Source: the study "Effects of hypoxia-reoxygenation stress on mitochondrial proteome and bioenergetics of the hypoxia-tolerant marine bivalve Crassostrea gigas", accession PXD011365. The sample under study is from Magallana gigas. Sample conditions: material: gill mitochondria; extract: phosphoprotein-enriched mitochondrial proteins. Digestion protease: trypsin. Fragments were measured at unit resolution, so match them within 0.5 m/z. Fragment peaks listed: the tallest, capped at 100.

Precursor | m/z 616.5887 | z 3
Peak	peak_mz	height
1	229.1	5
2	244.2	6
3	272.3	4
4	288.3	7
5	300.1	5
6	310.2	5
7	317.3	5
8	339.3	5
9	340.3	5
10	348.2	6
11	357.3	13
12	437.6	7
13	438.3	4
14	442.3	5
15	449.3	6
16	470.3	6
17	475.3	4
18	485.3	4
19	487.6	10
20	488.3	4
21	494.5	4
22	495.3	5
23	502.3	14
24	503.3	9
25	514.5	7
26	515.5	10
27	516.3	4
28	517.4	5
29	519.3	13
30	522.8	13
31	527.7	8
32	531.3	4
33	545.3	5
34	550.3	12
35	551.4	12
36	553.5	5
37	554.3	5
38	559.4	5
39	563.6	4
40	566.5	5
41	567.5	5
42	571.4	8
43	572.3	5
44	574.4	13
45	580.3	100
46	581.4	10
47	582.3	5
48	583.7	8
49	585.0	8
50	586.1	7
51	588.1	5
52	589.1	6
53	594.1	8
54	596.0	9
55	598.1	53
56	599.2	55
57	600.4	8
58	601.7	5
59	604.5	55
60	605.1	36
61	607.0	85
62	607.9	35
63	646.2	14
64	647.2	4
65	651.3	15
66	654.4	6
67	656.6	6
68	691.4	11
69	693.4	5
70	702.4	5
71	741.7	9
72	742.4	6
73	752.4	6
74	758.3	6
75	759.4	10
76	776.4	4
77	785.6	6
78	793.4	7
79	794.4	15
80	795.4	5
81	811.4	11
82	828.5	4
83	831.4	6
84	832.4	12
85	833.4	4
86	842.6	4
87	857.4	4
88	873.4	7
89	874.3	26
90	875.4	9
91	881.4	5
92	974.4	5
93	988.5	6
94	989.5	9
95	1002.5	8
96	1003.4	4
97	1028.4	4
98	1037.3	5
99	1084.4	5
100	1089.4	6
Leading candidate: NC(cam)DQQIDYC(cam)TTTSNK
Match confidence: 90%
Precursor error: -1.0 ppm | Bond coverage: 9 of 14 | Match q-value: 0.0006 | Neutral mass: 1846.744 Da | Residues whose order the peaks leave open: N1-Q5, N14-K15
What each peak is:
244.2  y2-NH3
348.2  y3
449.3  y4
487.6  y8++
519.3  b8++
545.3  y9++
550.3  y5
599.2  b9++
646.2  b5
647.2  b5 iso1
651.3  y6
691.4  b11-H2O++
759.4  b6
794.4  b13++
811.4  y7
874.3  b7
875.4  b7 iso1
974.4  y8
1089.4  y9